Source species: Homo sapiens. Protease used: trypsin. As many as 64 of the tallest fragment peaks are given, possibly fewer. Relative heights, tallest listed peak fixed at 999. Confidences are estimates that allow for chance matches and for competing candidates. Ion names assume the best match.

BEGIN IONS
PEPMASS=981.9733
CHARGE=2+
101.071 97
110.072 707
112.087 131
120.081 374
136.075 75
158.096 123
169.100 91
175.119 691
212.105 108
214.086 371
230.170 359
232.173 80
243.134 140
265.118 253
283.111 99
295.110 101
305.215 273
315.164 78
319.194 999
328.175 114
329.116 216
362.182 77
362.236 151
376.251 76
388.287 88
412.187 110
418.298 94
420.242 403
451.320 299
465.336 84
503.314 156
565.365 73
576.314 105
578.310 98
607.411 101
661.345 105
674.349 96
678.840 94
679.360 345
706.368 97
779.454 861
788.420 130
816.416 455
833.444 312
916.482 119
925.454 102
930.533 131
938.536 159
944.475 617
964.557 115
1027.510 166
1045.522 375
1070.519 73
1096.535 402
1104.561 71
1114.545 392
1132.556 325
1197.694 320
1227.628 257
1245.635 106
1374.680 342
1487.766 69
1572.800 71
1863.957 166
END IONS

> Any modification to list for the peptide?
Yes, the peptide is modified: a TMTpro tag on the N-terminus and oxidation on M13.

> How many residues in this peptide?
Residues: 14.

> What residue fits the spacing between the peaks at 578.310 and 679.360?
The spacing comes out at 101.050. That corresponds to threonine (T), residue mass 101.048.

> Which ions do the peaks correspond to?
immonium Q (101.071) | immonium H (110.072) | immonium F (120.081) | immonium Y (136.075) | y2-64 (265.118) | intact tag (305.215) | y2 (329.116) | y3-64 (412.187) | b1 (420.242) | b3 (578.310) | b4-18 (661.345) | b10-18^2+ (678.840) | b4 (679.360) | a5 (788.420) | b5 (816.416) | a6 (916.482) | b6 (944.475) | b7-18 (1027.510) | b7 (1045.522) | a8 (1104.561) | b8-18 (1114.545) | b8 (1132.556) | b9-18 (1227.628) | b9 (1245.635) | b10 (1374.680) | b11 (1487.766)

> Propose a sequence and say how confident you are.
1. [+304.2071]-DGTTHQTSLELFM[+15.9949]Y	almost certain

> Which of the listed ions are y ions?
y2.

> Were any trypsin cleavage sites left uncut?
No, none.